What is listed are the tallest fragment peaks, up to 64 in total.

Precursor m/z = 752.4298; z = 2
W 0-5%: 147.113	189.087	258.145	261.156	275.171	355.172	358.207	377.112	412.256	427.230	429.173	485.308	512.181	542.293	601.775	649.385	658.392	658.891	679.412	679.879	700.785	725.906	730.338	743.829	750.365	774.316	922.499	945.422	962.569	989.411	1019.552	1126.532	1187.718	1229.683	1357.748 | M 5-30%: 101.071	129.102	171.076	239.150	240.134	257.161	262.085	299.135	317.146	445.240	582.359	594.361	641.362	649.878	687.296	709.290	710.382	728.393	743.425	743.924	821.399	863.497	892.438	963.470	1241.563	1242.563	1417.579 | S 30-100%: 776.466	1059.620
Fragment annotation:
  147.113 y1 +K
  275.171 y2 +Q
  485.308 y4 +PL
  582.359 y5 +P
  679.412 y6 +P
  776.466 y7 +P
  863.497 y8 +S
  962.569 y9 +V
  1059.620 y10 +P
  1187.718 y11 +K
  594.361 y11(2+)
  658.392 y12(2+) +Q
  189.087 b2 +ST
  317.146 b3 +Q
  445.240 b4 +K
  542.293 b5 +P
  641.362 b6 +V
  728.393 b7 +S
  922.499 b9 +PP
  1019.552 b10 +P
  1229.683 b12 +PL
  1357.748 b13 +Q
  129.102 y1-H2O
  257.161 y2-H2O
  258.145 y2-NH3
  649.385 y12-H2O(2+)
  649.878 y12-NH3(2+)
  171.076 b2-H2O
  299.135 b3-H2O
  427.230 b4-H2O
  710.382 b7-H2O
  743.425 precursor-H2O(2+)
  743.924 precursor-NH3(2+)
  358.207 int. TQK
  412.256 int. KPVS
  101.071 immonium Q
  658.891 y12(2+) isotope
Candidate: STQKPVSPPPPLQK
Confidence: confident, 99%
Modifications: none
Calculated mass: 1502.8457 Da
Precursor mass error: -0.4 ppm
Intensity explained: 76%
Bond coverage: 11 of 13
Order taken from the database: S1-T2, P11-L12
Looks chimeric with: TC(+57.02)DYAAADSSSLNK, charge 2, m/z 751.82; its peaks: y2 261.156, b2 262.085, b3 377.112, y7 750.365, y8 821.399, y9 892.438, y10 963.470, y11 1126.532, y12 1241.563

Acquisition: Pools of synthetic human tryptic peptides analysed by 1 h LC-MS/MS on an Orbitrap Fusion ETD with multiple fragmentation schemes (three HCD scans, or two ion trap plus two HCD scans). Fragmentation type: HCD. The peptides are synthetic standards.